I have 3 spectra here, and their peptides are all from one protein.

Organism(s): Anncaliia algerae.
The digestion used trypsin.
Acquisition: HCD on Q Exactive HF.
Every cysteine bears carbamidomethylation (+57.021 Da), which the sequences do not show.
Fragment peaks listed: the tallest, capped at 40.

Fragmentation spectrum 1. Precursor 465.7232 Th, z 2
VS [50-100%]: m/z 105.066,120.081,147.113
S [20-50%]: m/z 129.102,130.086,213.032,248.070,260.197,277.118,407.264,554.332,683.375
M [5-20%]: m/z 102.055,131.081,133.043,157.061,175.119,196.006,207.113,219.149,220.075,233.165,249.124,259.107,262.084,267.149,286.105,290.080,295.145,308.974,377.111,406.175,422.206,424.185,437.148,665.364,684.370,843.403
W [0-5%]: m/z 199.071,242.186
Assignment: SCEFFLK
Certainty: 99%
Other contenders: none
Explained peaks: 147.113 y1; 260.197 y2; 407.264 y3; 554.332 y4; 683.375 y5; 843.403 y6; 422.206 y6++; 248.070 b2; 377.111 b3; 129.102 y1-H2O; 130.086 y1-NH3; 242.186 y2-H2O; 665.364 y5-H2O; 220.075 a2; 249.124 internal EF-CO; 259.107 internal EF-H2O; 262.084 internal CE-CO; 267.149 internal FF-CO; 277.118 internal EF; 290.080 internal CE; 295.145 internal FF; 406.175 internal EFF-H2O; 424.185 internal EFF; 437.148 internal CEF; 102.055 imm. E; 120.081 imm. F; 133.043 imm. C(cam)

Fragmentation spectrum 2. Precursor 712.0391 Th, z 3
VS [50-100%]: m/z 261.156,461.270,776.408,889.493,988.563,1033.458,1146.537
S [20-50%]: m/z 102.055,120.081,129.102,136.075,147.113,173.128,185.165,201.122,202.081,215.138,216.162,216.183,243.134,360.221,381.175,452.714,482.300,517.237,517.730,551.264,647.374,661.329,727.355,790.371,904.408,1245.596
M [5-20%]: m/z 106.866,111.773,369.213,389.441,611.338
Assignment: FREIDENELVLESVTVNK
Certainty: 99%
Other contenders: none
Explained peaks: 147.113 y1; 261.156 y2; 360.221 y3; 461.270 y4; 647.374 y6; 776.408 y7; 889.493 y8; 988.563 y9; 661.329 b5; 790.371 b6; 904.408 b7; 452.714 b7++; 1033.458 b8; 517.237 b8++; 1146.537 b9; 1245.596 b10; 129.102 y1-H2O; 173.128 internal VT-CO; 201.122 internal VT; 215.138 internal EI-CO; 243.134 internal EI; 102.055 imm. E; 120.081 imm. F

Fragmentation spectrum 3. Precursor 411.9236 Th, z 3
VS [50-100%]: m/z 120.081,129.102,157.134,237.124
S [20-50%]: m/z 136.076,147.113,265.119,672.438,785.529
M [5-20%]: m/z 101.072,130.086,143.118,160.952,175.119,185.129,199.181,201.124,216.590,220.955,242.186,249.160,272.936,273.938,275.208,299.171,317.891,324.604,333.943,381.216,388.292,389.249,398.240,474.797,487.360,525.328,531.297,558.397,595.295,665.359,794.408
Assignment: AITYLNAVIKK
Certainty: 99%
Other contenders: none
Explained peaks: 147.113 y1; 275.208 y2; 388.292 y3; 487.360 y4; 558.397 y5; 672.438 y6; 785.529 y7; 474.797 y8++; 525.328 y9++; 185.129 b2; 129.102 y1-H2O; 130.086 y1-NH3; 157.134 a2; 237.124 internal TY-CO; 242.186 internal IK; 265.119 internal TY; 299.171 internal LNA; 398.240 internal LNAV; 136.076 imm. Y

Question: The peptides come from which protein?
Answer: Ribosomal protein L22 (H312_00889, A0A059F431).

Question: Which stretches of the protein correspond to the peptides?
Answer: AITYLNAVIKK (44-54), SCEFFLK (87-93), FREIDENELVLESVTVNK (104-121).

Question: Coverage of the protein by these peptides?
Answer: covered=36; length=172 residues; coverage=21%